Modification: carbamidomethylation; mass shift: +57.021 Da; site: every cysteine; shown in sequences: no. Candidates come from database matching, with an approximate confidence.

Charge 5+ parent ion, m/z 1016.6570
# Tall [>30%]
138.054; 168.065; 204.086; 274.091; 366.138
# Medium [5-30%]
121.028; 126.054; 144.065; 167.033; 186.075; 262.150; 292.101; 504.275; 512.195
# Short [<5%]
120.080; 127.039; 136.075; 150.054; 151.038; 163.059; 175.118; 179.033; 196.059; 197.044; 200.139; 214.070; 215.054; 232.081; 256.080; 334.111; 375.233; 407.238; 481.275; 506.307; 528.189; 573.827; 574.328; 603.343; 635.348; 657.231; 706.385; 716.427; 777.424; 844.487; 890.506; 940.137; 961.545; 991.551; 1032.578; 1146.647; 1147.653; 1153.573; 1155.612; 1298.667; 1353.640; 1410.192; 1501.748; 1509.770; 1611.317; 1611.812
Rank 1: VVHAVEAALAAFNAQNN[Glycan:HexNAc4Hex5Fuc1NeuAc1]GSYFQLVEISR with an M+1 precursor (90%)
Molecular formula: C214H337N43O98; Matched intensity: 86%; Bonds covered: 17 of 27; Species: Equus caballus; Order not fixed by the main ion series: V1-A4, F12-N17, G18-Y20
Peak labels:
m/z 175.12: y1
m/z 262.15: y2
m/z 375.23: y3
m/z 504.28: y4
m/z 603.34: y5
m/z 716.43: y6
m/z 844.49: y7
m/z 991.55: y8
m/z 1298.67: y11
m/z 407.24: b4
m/z 506.31: b5
m/z 635.35: b6
m/z 706.39: b7
m/z 777.42: b8
m/z 890.51: b9
m/z 961.55: b10
m/z 481.28: b10++
m/z 1032.58: b11
m/z 138.05: ox HexNAc fragment
m/z 144.07: ox HexNAc fragment
m/z 168.07: ox HexNAc-2H2O
m/z 186.08: ox HexNAc-H2O
m/z 204.09: ox HexNAc
m/z 274.09: ox NeuAc-H2O
m/z 292.10: ox NeuAc
m/z 366.14: ox HexHexNAc
m/z 512.20: ox HexHexNAcFuc
m/z 528.19: ox Hex2HexNAc
m/z 657.23: ox HexHexNAcNeuAc
m/z 1509.77: Y0++
m/z 1611.32: Y1++
m/z 120.08: imm F
m/z 136.08: imm Y
m/z 1611.81: Y1++ 13C

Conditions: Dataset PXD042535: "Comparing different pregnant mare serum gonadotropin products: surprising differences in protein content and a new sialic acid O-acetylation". The analysed material came from Equus caballus. 50 µg of each product digested by modified FASP (3K MWCO filter, DTT reduction, iodoacetamide alkylation) with trypsin or GluC for 16 h, C18 ZipTip desalting; LC-MS/MS on Q Exactive. Conditions of this sample: material: pregnant mare serum gonadotropin product; product: company A. For digestion, trypsin was used. Instrument: Q Exactive.